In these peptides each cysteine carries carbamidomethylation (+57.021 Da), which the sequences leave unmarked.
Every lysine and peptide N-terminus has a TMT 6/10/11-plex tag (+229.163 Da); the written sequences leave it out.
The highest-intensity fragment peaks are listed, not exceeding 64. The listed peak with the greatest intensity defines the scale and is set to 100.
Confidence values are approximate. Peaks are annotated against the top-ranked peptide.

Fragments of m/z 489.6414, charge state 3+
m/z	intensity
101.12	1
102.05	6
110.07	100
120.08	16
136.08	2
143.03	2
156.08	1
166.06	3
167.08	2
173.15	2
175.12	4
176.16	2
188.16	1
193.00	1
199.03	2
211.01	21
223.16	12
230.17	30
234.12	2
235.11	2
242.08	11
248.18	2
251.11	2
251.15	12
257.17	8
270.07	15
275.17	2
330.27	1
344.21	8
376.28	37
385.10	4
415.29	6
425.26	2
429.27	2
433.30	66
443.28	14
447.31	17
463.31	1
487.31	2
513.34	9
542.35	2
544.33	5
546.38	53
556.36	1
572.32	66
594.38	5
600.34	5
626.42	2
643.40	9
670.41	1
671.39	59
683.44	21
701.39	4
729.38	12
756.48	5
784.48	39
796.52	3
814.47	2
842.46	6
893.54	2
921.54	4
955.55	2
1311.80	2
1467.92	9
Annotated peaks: 102.05: imm E | 110.07: imm H | 223.16: int. LH-CO | 230.17: cleaved tag | 251.15: int. LH | 344.21: b(1) | 376.28: y(1) | 415.29: a(2) | 433.30: y(2) | 443.28: b(2) | 544.33: a(3) | 546.38: y(3) | 572.32: b(3) | 643.40: a(4) | 671.39: b(4) | 683.44: y(4) | 756.48: a(5) | 784.48: b(5) | 796.52: y(5) | 893.54: a(6) | 921.54: b(6)
Call: NVEVLHLGK - 0.99
Modifications: only the fixed ones | Molecular formula: C61[13C]8H117N15[15N]2O17 | Calculated mass: 1465.9022 Da | Intensity explained: 74% | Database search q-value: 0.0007 | Protein's organism: Homo sapiens | Stretches of unproven order: none

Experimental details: Material from Homo sapiens was analysed. Sample details: material: esophageal biopsy; multiplexed: Barrett's esophagus, paired adjacent normal and non-Barrett's control biopsies. Proteins were digested with trypsin. What were the spectra measured on? Q Exactive HF-X. Fragments with a clear isotope pattern were recalculated as singly charged ions.